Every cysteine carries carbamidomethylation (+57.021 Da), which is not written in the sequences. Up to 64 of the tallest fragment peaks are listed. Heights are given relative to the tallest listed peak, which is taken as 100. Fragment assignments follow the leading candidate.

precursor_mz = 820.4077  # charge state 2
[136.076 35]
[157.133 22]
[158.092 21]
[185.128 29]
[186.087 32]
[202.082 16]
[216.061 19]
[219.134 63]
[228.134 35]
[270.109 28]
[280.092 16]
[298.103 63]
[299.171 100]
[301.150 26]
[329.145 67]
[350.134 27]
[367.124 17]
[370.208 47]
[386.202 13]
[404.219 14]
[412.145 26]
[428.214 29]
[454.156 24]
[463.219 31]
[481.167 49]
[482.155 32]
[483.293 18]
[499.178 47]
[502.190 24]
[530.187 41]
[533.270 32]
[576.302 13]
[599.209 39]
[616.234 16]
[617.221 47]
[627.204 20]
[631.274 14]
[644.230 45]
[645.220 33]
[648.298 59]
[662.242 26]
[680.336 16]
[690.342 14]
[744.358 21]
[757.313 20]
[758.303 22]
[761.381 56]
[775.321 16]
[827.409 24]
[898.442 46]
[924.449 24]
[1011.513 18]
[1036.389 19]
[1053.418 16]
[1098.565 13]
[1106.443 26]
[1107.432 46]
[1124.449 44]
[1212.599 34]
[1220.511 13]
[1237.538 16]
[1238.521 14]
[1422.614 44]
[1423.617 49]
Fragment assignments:
533.270 → y4
680.336 → y5
827.409 → y6
898.442 → y7
1098.565 → y9
1212.599 → y10
216.061 → b2
329.145 → b3
428.214 → b4
158.092 → y1-17
301.150 → a3
Peptide candidates: {"(carb)-DGLVNSIAFFETQR": 0.85}
Elemental formula: C72H110N20O24
Calculated monoisotopic mass: 1638.8002 Da
Precursor error: +0.4 ppm
Bond coverage: 8 of 13
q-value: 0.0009
Source protein: Bacterioferritin BfrB (bfrB, P73287)
Residues: 99-112
Measured neutral mass: 1638.801 Da

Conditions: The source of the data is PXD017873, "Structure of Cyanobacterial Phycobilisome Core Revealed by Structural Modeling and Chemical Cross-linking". Sample species: Synechocystis sp. PCC 6803 substr. GT-S. Sample conditions: treatment: BS3 chemical cross-linking. Protease: trypsin. The instrument used was Q Exactive HF.